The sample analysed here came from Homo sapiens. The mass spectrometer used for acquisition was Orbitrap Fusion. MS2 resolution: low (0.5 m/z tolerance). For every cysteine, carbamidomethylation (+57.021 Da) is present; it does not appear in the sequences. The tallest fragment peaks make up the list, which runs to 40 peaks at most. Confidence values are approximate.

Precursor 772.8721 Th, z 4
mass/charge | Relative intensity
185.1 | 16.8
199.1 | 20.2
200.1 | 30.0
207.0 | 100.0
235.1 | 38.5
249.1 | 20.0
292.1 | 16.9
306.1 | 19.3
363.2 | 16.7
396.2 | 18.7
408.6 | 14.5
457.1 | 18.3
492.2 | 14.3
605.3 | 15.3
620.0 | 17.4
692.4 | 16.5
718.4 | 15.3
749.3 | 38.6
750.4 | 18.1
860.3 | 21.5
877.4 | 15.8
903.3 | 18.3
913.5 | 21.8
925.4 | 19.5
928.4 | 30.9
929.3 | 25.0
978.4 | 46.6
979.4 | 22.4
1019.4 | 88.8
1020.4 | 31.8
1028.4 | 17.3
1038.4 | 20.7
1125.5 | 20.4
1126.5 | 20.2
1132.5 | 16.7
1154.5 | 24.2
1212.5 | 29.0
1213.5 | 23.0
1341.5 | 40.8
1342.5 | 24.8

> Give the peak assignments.
292.1: y2 +HK(+8), 363.2: y3 +A, 492.2: y4 +E, 605.3: y5 +I, 692.4: y6 +S, 749.3: y7 +G, 877.4: y8 +Q, 978.4: y9 +T, 1125.5: y10 +F, 1212.5: y11 +S, 1341.5: y12 +E, 928.4: y25^3, 235.1: b2 +AY, 306.1: b3 +A, 1028.4: b10, 860.3: y8-17, 207.0: a2, 750.4: y7 M+1, 979.4: y9 M+1, 1213.5: y11 M+1, 1342.5: y12 M+1

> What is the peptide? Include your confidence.
AYAANSHQGQMLAQYIESFTQGSIEAHK(+8)
Match probability: 99%
Alternative assignments: none close

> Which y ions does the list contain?
y2, y3, y4, y5, y6, y7, y8, y9, y10, y11, y12 and y25.